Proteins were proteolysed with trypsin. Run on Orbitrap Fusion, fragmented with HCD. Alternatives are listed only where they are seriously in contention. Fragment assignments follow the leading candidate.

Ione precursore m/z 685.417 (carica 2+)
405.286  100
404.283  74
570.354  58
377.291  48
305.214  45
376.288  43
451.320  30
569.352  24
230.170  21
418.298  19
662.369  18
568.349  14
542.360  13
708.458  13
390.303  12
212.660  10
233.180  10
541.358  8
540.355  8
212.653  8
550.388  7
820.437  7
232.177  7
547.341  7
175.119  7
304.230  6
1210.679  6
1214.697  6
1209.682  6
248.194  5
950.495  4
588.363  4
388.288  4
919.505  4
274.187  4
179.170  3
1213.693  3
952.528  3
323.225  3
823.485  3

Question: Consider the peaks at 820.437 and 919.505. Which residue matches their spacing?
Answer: A residue mass of 99.068, that of valine (V), matches the observed gap of 99.068.

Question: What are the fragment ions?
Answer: intact tag = 305.21, a1 = 390.30, b1 = 418.30, y1 = 451.32, b2 = 547.34, y2 = 550.39, b3 = 662.37, y4 = 708.46, b5 = 820.44, y5 = 823.49, b6 = 919.51, y6 = 952.53

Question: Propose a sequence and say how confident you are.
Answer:
- (tmtpro)-IEDGTVK(tmtpro) 0.90

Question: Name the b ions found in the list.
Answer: b1, b2, b3, b5 and b6.

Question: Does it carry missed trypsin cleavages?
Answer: Count: 0.